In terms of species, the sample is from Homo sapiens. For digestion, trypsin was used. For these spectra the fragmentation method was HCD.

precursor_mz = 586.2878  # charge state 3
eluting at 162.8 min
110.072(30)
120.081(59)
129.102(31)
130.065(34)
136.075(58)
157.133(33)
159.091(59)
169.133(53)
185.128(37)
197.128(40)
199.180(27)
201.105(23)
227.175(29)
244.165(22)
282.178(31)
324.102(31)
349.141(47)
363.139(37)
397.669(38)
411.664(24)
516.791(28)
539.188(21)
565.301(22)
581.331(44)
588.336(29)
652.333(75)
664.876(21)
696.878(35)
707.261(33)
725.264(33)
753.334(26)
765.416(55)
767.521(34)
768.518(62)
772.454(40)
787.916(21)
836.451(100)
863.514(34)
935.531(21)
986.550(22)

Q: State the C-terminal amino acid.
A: Lysine (K)

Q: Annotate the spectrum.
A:
mz,ion
129.10,y1-H2O
136.08,imm Y
159.09,imm W
324.10,b2
516.79,y10++
539.19,b4
565.30,y5
588.34,y6-CH4SO
652.33,y6
707.26,b5-H2O
725.26,b5
765.42,y7
772.45,y8-CH4SO
836.45,y8
935.53,y9

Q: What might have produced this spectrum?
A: YC[+57.0215]NTWPVAISM[+15.9949]LASK
Assignment confidence: secure
Lower-ranked matches: none

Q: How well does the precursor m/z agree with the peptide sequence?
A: +5.2 ppm, based on a calculated m/z of 586.2847.